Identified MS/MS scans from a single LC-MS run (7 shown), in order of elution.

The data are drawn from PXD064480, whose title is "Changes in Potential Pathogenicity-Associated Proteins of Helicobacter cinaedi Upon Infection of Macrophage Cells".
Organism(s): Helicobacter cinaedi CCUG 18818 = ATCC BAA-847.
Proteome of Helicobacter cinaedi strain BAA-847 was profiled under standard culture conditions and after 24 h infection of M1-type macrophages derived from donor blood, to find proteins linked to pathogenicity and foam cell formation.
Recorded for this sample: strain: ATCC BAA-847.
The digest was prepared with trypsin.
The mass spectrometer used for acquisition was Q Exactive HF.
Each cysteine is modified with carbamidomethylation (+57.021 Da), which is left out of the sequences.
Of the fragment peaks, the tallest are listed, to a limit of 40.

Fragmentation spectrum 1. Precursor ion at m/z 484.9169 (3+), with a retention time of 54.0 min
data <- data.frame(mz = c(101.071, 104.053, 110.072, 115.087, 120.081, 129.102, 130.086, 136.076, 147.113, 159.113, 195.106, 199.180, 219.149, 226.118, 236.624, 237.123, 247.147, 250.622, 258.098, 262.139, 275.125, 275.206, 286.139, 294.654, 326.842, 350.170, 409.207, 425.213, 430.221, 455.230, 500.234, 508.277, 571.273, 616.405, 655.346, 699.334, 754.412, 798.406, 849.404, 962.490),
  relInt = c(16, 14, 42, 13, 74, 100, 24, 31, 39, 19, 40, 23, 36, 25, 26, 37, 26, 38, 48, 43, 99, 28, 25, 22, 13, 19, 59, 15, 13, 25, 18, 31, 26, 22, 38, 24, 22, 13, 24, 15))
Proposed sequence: HHPQAQVFVFDK [99%]
Mods: none
Theoretical neutral mass: 1451.7310 Da
Bonds covered: 9 of 11
Taxon: Helicobacter cinaedi
Precursor neutral mass: 1451.729 Da
Fragment matches: [(101.071, "imm Q"), (110.072, "imm H"), (120.081, "imm F"), (129.102, "y1-H2O+"), (130.086, "y1-NH3+"), (147.113, "y1+"), (226.118, "int(PQ)"), (250.622, "b4++"), (262.139, "y2+"), (275.125, "b2+"), (286.139, "b5++"), (350.170, "b6++"), (409.207, "y3+"), (425.213, "int(PQAQ)"), (500.234, "b4+"), (508.277, "y4+"), (571.273, "b5+"), (655.346, "y5+"), (699.334, "b6+"), (754.412, "y6+"), (798.406, "b7+")]

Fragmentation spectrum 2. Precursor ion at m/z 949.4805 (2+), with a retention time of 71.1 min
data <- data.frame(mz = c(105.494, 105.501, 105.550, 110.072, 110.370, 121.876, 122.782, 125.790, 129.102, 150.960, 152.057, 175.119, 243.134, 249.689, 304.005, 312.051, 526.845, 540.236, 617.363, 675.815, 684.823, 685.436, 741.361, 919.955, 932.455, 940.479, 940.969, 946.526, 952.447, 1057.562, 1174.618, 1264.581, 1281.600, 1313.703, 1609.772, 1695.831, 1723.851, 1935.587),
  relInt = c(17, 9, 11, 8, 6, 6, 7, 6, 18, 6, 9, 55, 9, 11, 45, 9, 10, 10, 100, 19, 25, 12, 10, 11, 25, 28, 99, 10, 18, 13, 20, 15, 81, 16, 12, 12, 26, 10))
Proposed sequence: MNANHRVETLDSILER [90%]
Mods: none
Theoretical neutral mass: 1896.9476 Da
Bonds covered: 6 of 15
Taxon: Helicobacter cinaedi
Precursor neutral mass: 1896.946 Da
Fragment matches: [(110.072, "imm H"), (175.119, "y1+"), (243.134, "int(LE)"), (617.363, "y5+"), (675.815, "b12-H2O++"), (684.823, "b12++"), (741.361, "b13++"), (940.479, "parent-H2O++"), (940.969, "parent-NH3++"), (946.526, "y8+"), (952.447, "b8+"), (1057.562, "y9-H2O+"), (1174.618, "y10+"), (1264.581, "b11-NH3+"), (1281.600, "b11+"), (1313.703, "y11-NH3+"), (1723.851, "b15+")]

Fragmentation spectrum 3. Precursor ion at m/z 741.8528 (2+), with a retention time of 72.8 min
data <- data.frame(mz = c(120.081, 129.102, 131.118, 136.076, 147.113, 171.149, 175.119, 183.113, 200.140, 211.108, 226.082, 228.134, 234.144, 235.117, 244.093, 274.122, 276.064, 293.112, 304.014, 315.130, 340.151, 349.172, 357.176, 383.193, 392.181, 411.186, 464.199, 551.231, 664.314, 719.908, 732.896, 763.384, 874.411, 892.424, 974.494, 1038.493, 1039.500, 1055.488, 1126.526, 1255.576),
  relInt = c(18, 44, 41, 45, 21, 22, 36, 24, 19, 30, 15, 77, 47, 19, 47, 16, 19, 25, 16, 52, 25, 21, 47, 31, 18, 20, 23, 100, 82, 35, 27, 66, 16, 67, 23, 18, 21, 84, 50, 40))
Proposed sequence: INEAYEVLSDDSK [99%]
Mods: none
Theoretical neutral mass: 1481.6886 Da
Bonds covered: 11 of 12
Precursor neutral mass: 1481.691 Da
Fragment matches: [(129.102, "y1-H2O+"), (136.076, "imm Y"), (147.113, "y1+"), (200.140, "a2+"), (211.108, "b2-NH3+"), (226.082, "int(NE-H2O)"), (228.134, "b2+"), (234.144, "y2+"), (244.093, "int(NE)"), (293.112, "int(YE)"), (315.130, "int(NEA)"), (340.151, "b3-NH3+"), (349.172, "y3+"), (357.176, "b3+"), (392.181, "int(YEV)"), (411.186, "b4-NH3+"), (464.199, "y4+"), (551.231, "y5+"), (664.314, "y6+"), (763.384, "y7+"), (874.411, "y8-H2O+"), (892.424, "y8+"), (1055.488, "y9+"), (1126.526, "y10+"), (1255.576, "y11+")]

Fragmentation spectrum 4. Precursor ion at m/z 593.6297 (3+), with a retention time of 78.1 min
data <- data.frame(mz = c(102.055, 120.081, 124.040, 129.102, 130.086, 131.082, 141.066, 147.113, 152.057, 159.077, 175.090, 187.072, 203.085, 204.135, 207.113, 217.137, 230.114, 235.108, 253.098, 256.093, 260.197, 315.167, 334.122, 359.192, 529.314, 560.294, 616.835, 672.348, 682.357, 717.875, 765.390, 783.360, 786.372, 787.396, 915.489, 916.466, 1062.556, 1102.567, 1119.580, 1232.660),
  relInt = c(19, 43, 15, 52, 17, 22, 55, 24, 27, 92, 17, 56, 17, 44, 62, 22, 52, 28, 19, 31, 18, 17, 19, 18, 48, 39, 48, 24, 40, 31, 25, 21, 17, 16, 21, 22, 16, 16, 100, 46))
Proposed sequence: GESAAMLGFSRPLEEGK [99%]
Mods: none
Theoretical neutral mass: 1777.8669 Da
Bonds covered: 9 of 16
Precursor neutral mass: 1777.867 Da
Fragment matches: [(102.055, "imm E"), (120.081, "imm F"), (129.102, "y1-H2O+"), (130.086, "y1-NH3+"), (147.113, "y1+"), (159.077, "a2+"), (175.090, "int(AM-CO)"), (187.072, "b2+"), (203.085, "int(AM)"), (204.135, "y2+"), (207.113, "int(FS-CO)"), (230.114, "int(SAA)"), (235.108, "int(FS)"), (256.093, "b3-H2O+"), (315.167, "y3-H2O+"), (560.294, "y10++"), (616.835, "y11++"), (682.357, "y12++"), (717.875, "y13++"), (915.489, "y8+"), (1062.556, "y9+"), (1119.580, "y10+"), (1232.660, "y11+")]

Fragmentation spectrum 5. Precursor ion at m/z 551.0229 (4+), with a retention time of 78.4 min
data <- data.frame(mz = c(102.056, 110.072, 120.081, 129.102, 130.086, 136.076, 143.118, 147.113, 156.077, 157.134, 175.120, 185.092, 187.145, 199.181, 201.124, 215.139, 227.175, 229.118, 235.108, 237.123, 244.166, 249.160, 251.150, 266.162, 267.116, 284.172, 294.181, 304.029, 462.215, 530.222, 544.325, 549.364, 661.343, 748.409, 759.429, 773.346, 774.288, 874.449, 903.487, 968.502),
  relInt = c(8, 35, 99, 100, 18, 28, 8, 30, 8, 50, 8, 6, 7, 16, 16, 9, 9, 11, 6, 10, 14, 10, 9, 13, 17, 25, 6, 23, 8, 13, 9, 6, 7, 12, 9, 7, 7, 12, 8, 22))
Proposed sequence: AIKDGNDEDFKGYGFFIHK [90%]
Mods: none
Theoretical neutral mass: 2200.0589 Da
Bonds covered: 5 of 18
Taxon: Helicobacter cinaedi
Precursor neutral mass: 2200.062 Da
Fragment matches: [(102.056, "imm E"), (110.072, "imm H"), (120.081, "imm F"), (129.102, "y1-H2O+"), (130.086, "y1-NH3+"), (136.076, "imm Y"), (147.113, "y1+"), (157.134, "a2+"), (251.150, "int(IH)"), (266.162, "y2-H2O+"), (284.172, "y2+"), (544.325, "y4+"), (748.409, "y6+"), (968.502, "y8+")]

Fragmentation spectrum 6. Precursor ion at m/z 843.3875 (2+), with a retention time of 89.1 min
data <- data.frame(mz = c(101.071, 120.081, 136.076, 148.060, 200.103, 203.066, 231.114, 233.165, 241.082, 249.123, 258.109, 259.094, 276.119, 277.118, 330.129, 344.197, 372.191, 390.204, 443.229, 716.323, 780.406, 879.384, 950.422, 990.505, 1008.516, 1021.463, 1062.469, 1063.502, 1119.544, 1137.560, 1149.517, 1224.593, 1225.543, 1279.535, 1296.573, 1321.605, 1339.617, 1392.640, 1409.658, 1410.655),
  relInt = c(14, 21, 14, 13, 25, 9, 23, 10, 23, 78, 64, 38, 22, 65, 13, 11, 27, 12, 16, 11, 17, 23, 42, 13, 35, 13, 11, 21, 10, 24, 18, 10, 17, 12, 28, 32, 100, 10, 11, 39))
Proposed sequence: EFIAYRLDESDAQE [99%]
Mods: none
Theoretical neutral mass: 1684.7580 Da
Bonds covered: 11 of 13
Taxon: Helicobacter cinaedi
Precursor neutral mass: 1684.760 Da
Fragment matches: [(101.071, "imm Q"), (120.081, "imm F"), (136.076, "imm Y"), (148.060, "y1+"), (200.103, "int(AQ)"), (203.066, "int(SD)"), (249.123, "a2+"), (258.109, "y2-H2O+"), (259.094, "y2-NH3+"), (276.119, "y2+"), (277.118, "b2+"), (330.129, "y3-NH3+"), (372.191, "b3-H2O+"), (390.204, "b3+"), (443.229, "b4-H2O+"), (780.406, "b6+"), (990.505, "b8-H2O+"), (1008.516, "b8+"), (1062.469, "y9+"), (1119.544, "b9-H2O+"), (1137.560, "b9+"), (1224.593, "b10+"), (1225.543, "y10+"), (1279.535, "y11-NH3+"), (1296.573, "y11+"), (1321.605, "b11-H2O+"), (1339.617, "b11+"), (1392.640, "b12-H2O+"), (1409.658, "y12+"), (1410.655, "b12+")]

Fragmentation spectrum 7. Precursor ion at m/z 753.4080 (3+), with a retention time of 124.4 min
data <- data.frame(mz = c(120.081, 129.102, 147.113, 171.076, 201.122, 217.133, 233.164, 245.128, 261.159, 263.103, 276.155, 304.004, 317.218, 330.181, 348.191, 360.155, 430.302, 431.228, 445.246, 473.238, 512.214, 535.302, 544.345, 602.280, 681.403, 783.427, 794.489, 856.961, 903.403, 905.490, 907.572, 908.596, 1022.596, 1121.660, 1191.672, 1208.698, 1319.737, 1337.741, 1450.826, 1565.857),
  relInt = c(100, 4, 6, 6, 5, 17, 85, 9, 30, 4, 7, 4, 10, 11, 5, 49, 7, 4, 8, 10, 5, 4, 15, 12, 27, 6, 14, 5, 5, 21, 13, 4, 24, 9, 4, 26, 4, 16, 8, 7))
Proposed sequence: FLSTPFDLESVDLLHNLGLK [99%]
Mods: none
Theoretical neutral mass: 2257.1994 Da
Bonds covered: 17 of 19
Taxon: Helicobacter cinaedi
Precursor neutral mass: 2257.202 Da
Fragment matches: [(120.081, "imm F"), (129.102, "y1-H2O+"), (147.113, "y1+"), (201.122, "int(LS)"), (217.133, "int(PF-CO)"), (233.164, "a2+"), (245.128, "int(PF)"), (261.159, "b2+"), (263.103, "int(FD)"), (317.218, "y3+"), (330.181, "b3-H2O+"), (348.191, "b3+"), (360.155, "int(PFD)"), (430.302, "y4+"), (431.228, "b4-H2O+"), (473.238, "int(PFDL)"), (544.345, "y5+"), (602.280, "int(PFDLE)"), (681.403, "y6+"), (783.427, "y14++"), (794.489, "y7+"), (856.961, "y15++"), (905.490, "y16++"), (907.572, "y8+"), (1022.596, "y9+"), (1121.660, "y10+"), (1191.672, "y11-NH3+"), (1208.698, "y11+"), (1319.737, "y12-H2O+"), (1337.741, "y12+"), (1450.826, "y13+"), (1565.857, "y14+")]